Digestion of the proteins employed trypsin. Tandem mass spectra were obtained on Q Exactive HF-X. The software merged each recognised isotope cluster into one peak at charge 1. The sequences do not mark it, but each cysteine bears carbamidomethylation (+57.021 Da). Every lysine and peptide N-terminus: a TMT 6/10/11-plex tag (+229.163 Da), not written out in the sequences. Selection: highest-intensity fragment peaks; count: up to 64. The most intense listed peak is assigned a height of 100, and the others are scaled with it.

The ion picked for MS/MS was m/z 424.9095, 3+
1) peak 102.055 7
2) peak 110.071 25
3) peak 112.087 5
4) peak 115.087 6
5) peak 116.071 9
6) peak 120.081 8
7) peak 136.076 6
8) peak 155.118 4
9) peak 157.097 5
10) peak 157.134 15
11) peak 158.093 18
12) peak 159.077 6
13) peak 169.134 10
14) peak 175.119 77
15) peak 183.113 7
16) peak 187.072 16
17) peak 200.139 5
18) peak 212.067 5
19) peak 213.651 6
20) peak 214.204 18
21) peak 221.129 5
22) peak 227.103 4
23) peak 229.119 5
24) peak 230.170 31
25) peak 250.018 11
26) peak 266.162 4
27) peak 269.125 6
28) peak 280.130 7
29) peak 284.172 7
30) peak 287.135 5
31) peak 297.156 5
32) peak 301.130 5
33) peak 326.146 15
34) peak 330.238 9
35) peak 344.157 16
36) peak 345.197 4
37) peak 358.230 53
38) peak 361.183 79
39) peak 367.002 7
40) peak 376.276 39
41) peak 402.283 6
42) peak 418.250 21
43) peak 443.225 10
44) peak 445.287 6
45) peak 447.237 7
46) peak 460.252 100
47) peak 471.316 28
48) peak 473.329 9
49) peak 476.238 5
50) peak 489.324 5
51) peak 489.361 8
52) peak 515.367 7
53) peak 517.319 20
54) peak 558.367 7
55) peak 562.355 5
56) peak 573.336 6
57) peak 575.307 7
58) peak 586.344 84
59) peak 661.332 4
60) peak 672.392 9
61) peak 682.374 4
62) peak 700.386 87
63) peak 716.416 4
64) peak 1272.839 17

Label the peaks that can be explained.
- y1, 175.119
- y3, 361.183
- y4, 460.252
- y5, 573.336
- b1, 358.230
- b2, 471.316
- b3, 586.344
- b4, 700.386
- y1-NH3, 158.093
- y2-NH3, 287.135
- y3-NH3, 344.157
- y4-NH3, 443.225
- b4-H2O, 682.374
- a1, 330.238
- a4, 672.392
- int. VG, 157.097
- int. GE-CO, 159.077
- int. GE, 187.072
- int. LD, 229.119
- Imm-E, 102.055
- Imm-R-NH3, 112.087
- intact tag, 230.170

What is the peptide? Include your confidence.
  QLDNIVGER, firm

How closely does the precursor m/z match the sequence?
The m/z calculates to 424.9085, so the error is +2.4 ppm.

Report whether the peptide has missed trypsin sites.
No site was missed.

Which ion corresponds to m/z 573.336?
m/z 573.336 is labelled y5, which refers to the last 5 residues (IVGER), charge 1+.